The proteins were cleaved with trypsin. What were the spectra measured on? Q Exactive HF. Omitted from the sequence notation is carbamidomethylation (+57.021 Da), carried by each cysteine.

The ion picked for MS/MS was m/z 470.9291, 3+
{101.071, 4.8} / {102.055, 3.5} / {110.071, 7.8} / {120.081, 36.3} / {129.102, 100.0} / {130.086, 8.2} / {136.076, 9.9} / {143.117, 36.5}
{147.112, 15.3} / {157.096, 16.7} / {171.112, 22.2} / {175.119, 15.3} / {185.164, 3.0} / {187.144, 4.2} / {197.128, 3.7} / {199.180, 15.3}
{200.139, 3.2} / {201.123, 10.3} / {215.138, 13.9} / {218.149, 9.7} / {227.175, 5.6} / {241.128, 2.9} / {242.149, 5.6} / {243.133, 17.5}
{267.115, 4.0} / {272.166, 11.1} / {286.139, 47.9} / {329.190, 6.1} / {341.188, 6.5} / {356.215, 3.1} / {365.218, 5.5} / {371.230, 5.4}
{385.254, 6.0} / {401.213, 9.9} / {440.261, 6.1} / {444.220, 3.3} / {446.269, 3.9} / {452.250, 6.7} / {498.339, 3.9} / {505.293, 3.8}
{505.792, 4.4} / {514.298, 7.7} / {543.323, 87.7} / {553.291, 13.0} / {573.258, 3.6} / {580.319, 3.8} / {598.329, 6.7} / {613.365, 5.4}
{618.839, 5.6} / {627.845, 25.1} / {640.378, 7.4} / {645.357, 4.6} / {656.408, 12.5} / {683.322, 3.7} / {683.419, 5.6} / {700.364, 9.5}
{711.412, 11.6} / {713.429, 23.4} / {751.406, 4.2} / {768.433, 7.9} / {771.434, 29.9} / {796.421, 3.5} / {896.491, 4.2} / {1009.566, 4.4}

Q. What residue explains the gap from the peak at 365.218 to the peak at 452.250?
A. The step is 87.032; serine (S) has residue mass 87.032 and matches it.

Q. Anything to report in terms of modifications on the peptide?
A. No.

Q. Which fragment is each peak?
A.
120.081 immonium F
129.102 a2
130.086 y1-NH3
147.112 y1
157.096 b2
200.139 y2-H2O
201.123 y2-NH3
218.149 y2
365.218 y3
452.250 y4
553.291 y5
580.319 b6-H2O
598.329 b6
618.839 y11-H2O 2+
627.845 y11 2+
683.419 a7
700.364 y6
711.412 b7
796.421 y7-NH3

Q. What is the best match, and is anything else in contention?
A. GVTRPSLFTSFAK
P(correct): 99%
Probable second peptide in the scan: GVLELQQSLVGHK, 3+, precursor 469.94. Ions: y4 440.261, y6 640.378, y7 768.433, y8 896.491